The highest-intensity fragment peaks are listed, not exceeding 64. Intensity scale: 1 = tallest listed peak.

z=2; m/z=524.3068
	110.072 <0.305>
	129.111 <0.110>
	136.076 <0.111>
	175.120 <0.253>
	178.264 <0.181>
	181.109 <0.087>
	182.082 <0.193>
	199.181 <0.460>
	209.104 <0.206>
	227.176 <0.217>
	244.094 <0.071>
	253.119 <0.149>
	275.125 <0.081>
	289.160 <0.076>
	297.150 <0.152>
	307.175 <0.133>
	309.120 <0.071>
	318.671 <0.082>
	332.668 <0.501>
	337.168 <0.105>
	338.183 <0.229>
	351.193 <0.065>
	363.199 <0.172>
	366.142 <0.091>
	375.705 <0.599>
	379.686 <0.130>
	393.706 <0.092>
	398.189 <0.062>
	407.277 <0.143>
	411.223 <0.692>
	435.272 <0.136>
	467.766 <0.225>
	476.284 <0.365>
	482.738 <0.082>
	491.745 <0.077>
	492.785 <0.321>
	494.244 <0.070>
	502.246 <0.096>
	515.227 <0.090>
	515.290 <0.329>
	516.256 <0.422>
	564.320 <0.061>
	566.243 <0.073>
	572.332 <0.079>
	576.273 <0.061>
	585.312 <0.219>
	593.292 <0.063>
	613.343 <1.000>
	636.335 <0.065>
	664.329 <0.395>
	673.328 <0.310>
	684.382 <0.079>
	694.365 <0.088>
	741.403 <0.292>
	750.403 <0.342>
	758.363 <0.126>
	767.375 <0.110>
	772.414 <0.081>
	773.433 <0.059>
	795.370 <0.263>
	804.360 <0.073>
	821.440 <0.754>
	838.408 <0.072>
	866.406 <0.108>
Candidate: LIAHHLSTR
Probability correct: 99%
Modified residues: none | Chemical formula: C46H78N16O12 | Precursor error: +0.5 ppm | Intensity explained: 51% | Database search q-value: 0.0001 | From protein: Ribonuclease R (rnr, Q2K9Q0) | Position in protein: 661-669 | Precursor neutral mass: 1046.599 Da | Stretches of unproven order: S7-T8
Fragment ions:
mz,ion
613.343,y5
821.440,y7
411.223,y7^2
375.705,y6^2
199.181,a2
476.284,y4
750.403,y6
110.072,immonium H
175.120,y1
338.183,internal HLS
467.766,y8^2
227.176,b2
209.104,internal AH
363.199,y3
407.277,a4
435.272,b4
307.175,y5^2
181.109,internal AH-CO
275.125,internal HH
572.332,b5

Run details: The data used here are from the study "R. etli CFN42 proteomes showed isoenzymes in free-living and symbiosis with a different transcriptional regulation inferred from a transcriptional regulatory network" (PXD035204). Taxonomy: Rhizobium etli CFN 42. Sample details: strain: CFN42; material: free-living cells; setting: free-living culture; time: 6 h growth; medium: minimal medium with ammonium chloride and succinate. Proteins were cut into peptides with trypsin. Instrument and fragmentation method: LTQ, HCD.